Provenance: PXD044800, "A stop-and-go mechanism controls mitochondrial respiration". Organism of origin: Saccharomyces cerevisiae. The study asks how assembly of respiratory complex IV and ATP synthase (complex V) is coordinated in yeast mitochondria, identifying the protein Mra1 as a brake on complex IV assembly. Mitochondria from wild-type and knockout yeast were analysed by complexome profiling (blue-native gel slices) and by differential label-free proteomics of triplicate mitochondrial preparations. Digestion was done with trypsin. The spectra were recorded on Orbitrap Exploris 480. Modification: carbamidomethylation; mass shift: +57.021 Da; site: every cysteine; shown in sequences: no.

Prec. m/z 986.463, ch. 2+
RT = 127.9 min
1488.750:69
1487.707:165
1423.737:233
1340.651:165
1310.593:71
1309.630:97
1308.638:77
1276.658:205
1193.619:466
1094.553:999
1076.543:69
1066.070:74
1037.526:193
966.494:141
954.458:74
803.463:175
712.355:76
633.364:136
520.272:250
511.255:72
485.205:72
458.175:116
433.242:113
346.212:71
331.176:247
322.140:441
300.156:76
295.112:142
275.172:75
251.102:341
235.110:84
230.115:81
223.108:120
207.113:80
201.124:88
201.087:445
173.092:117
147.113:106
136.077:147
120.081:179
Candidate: SYAYFM[Oxidation]VGAM[Dioxidation]GLLSSAGAK
Estimated confidence: 90%
PTMs: oxidation on M6 and dioxidation on M10; Theoretical neutral mass: 1970.9118 Da; Intensity explained: 74%; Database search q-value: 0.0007; Protein's organism: Saccharomyces cerevisiae; Observed mass: 1970.911 Da; Residues the ladder does not order: S1-Y2, G11-L12, G17-A18
Explained peaks:
120.081  imm(F)
136.077  imm(Y)
147.113  y1
201.124  y2-NH3
207.113  internal YA-CO
223.108  a2
235.110  internal YA
251.102  b2
275.172  y3
295.112  internal FM[Oxidation]
322.140  b3
346.212  y4
433.242  y5
458.175  internal YFM[Oxidation]
485.205  b4
520.272  y6
633.364  y7
803.463  y9
966.494  y10
1037.526  y11
1076.543  y12-H2O
1094.553  y12
1193.619  y13
1276.658  y14-CH4SO
1340.651  y14
1487.707  y15